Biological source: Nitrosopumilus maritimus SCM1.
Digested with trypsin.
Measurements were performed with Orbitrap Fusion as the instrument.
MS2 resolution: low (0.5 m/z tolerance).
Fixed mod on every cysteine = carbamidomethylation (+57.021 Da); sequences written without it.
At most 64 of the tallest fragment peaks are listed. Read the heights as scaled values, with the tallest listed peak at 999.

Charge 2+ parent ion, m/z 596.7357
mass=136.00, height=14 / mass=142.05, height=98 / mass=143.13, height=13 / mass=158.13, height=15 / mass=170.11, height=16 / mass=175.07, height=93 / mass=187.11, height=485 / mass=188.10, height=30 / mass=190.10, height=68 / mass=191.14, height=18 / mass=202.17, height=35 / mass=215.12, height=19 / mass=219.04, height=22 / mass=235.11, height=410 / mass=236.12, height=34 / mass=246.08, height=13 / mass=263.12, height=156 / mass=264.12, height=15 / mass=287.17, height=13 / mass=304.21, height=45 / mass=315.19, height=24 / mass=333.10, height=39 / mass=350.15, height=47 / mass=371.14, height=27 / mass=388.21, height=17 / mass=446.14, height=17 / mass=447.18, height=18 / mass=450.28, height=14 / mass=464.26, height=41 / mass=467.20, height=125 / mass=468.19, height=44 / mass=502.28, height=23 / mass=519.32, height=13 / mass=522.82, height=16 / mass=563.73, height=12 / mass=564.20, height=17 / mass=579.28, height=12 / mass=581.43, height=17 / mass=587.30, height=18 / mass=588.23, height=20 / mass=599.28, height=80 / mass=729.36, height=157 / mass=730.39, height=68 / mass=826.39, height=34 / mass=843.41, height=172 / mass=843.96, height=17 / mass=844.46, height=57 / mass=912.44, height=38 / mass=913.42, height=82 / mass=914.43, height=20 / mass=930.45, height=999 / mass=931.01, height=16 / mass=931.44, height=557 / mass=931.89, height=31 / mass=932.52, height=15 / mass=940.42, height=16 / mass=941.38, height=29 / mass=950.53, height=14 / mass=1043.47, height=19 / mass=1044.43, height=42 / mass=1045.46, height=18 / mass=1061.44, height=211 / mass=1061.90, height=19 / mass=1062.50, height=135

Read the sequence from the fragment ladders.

The precursor at m/z 596.7357 with charge 2+ has a neutral mass of 1191.457 Da.

y ions, from the C-terminus, starting at water plus a proton (19.018):
y1 175.07: +156.05 = R
y2 304.21: +129.14 = E
y3 467.20: +162.99 = Y
y5 729.36: +262.16 = possibly D + F, or D + M(+15.99), or M + M, or V + Y (order not shown)
y6 843.41: +114.05 = N
y7 930.45: +87.04 = S
y8 1061.44: +130.99 = M
Mass difference, last y ion to MH+: 131.02 = M

From the N-terminus, the b series, with one proton (1.007) as its origin:
b2 263.12: +262.11 = possibly D + F, or D + M(+15.99), or M + M, or V + Y (order not shown)
b3 350.15: +87.03 = S
b4 464.26: +114.11 = N

These singly charged ions give only part of the sequence: MMSN{262.16}YER.

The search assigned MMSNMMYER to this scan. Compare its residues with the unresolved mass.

262.16 = MM (calculated 262.081)
Its calculated mass is 1191.454 Da, and the precursor gives 1191.457.

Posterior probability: 99%
What each peak is: 175.07 y(1)+, 235.11 a(2)+, 263.12 b(2)+, 304.21 y(2)+, 333.10 b(3)-NH3+, 350.15 b(3)+, 464.26 b(4)+, 467.20 y(3)+, 468.19 y(3)+ isotope, 729.36 y(5)+, 730.39 y(5)+ isotope, 826.39 y(6)-NH3+, 843.41 y(6)+, 912.44 y(7)-H2O+, 913.42 y(7)-NH3+, 914.43 y(7)-NH3+ isotope, 930.45 y(7)+, 1044.43 y(8)-NH3+, 1045.46 y(8)-NH3+ isotope, 1061.44 y(8)+